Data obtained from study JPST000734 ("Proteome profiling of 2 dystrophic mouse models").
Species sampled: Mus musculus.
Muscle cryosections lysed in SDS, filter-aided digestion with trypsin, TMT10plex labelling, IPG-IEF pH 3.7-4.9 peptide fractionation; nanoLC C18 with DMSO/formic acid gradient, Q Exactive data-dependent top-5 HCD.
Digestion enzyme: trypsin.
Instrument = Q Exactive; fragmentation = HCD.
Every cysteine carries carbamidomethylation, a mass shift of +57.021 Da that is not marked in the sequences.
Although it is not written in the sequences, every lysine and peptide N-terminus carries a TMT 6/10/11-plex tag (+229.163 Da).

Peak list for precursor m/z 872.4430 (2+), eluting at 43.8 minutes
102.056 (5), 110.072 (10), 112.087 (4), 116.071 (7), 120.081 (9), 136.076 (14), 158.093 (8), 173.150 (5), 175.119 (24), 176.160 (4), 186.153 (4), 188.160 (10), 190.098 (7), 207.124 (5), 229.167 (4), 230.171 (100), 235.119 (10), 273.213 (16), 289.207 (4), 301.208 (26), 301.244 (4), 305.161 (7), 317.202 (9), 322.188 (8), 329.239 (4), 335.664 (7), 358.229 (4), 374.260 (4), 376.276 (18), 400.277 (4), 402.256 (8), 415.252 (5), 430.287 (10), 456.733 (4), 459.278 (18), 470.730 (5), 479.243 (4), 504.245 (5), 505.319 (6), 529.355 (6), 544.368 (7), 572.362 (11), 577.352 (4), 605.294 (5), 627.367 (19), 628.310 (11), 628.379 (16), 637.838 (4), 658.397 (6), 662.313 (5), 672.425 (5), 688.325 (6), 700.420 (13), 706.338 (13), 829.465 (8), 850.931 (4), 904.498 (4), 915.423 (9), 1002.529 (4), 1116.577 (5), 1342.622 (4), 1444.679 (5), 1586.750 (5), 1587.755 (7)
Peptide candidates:
#1 ATGLQEGTEYE(me)FR: 90%
Molecular formula: C74[13C]4H119N18[15N]O26 | Monoisotopic mass: 1742.8678 Da | Precursor error: +2.1 ppm | Backbone bonds with an ion: 9 of 12 | Organism: Mus musculus
Annotation: y1 (175.119) | y2 (322.188) | y4 (628.310) | y7 (915.423) | y11 (1342.622) | b1 (301.208) | b2 (402.256) | b3 (459.278) | b4 (572.362) | b5 (700.420) | b6 (829.465) | b9 (1116.577) | y1-NH3 (158.093) | y2-NH3 (305.161) | a1 (273.213) | a2 (374.260) | a4 (544.368) | a5 (672.425) | immonium E (102.056) | immonium R-NH3 (112.087) | immonium F (120.081) | immonium Y (136.076) | tag ion (230.171)